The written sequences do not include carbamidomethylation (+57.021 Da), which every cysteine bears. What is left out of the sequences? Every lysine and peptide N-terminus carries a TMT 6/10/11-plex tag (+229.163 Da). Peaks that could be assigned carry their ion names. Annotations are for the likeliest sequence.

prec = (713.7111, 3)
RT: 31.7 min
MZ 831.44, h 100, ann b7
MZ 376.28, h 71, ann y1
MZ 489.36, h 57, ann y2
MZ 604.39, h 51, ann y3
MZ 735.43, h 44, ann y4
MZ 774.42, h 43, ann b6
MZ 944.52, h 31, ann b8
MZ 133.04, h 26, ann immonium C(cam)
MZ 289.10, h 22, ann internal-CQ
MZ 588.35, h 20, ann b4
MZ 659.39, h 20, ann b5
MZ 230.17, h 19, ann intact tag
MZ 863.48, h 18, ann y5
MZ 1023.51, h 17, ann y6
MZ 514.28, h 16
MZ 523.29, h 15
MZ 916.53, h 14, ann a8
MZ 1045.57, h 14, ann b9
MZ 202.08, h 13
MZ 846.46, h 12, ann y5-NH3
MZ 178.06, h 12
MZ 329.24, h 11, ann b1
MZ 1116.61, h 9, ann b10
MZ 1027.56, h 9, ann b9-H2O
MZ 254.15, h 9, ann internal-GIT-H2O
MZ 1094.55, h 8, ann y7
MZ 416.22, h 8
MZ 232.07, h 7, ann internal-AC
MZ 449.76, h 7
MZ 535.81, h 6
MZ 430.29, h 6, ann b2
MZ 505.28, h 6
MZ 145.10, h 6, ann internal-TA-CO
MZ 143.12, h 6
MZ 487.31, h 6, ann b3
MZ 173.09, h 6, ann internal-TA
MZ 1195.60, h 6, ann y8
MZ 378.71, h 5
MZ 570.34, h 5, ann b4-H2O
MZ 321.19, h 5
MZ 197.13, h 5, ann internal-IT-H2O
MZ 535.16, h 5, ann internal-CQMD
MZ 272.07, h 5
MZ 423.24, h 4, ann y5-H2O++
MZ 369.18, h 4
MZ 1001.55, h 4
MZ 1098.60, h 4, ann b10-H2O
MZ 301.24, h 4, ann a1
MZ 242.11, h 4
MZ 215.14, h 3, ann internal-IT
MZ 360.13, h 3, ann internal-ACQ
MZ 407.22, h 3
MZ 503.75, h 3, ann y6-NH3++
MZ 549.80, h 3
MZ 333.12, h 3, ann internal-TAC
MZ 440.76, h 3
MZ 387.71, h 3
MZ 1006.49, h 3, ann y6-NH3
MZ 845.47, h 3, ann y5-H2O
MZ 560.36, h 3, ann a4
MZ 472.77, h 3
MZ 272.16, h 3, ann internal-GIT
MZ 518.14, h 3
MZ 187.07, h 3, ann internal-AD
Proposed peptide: VTGTADGITACQMDIK
Match probability: 0.99
PTMs: only the fixed ones
Calculated monoisotopic mass: 2138.1117 Da
Precursor error: -0.1 ppm
Explained intensity: 84%
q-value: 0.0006
Residues whose order the peaks leave open: none

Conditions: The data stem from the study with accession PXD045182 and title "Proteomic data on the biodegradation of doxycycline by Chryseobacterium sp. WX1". The sample under study is from Chryseobacterium sp. P567. The peptides come from proteins digested with trypsin. The instrument in this experiment was Orbitrap Exploris 480; ions were fragmented by HCD.